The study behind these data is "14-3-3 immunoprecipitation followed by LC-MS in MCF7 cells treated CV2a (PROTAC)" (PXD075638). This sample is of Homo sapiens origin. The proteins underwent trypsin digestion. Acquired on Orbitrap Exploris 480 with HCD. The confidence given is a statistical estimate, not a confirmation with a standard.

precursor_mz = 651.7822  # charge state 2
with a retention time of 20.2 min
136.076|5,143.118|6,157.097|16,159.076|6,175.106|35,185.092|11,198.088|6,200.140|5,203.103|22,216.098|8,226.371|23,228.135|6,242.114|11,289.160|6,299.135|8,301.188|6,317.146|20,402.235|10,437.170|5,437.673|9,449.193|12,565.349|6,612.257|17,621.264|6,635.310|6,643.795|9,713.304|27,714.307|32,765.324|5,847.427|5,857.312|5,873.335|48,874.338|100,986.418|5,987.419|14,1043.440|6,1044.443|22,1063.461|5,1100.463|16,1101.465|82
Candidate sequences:
* TTGGIC[Carbamidomethyl]TYC[Carbamidomethyl]NR - 0.99
Modifications: carbamidomethylation on C6 and carbamidomethylation on C9 | Elemental formula: C51H83N17O19S2 | Monoisotopic mass: 1301.5493 Da | Bonds covered: 8 of 10 | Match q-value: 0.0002 | Protein: Zinc finger protein 185 (ZNF185, O15231) | Precursor neutral mass: 1301.550 Da
Peaks accounted for: 136.076 = Imm-Y; 175.106 = a2; 185.092 = b2-H2O; 198.088 = internal-TGG-H2O; 203.103 = b2; 216.098 = internal-TGG; 228.135 = internal-GGI; 242.114 = b3-H2O; 289.160 = y2; 299.135 = b4-H2O; 317.146 = b4; 437.170 = y6^2; 449.193 = y3; 612.257 = y4; 713.304 = y5; 873.335 = y6; 986.418 = y7; 1043.440 = y8; 1100.463 = y9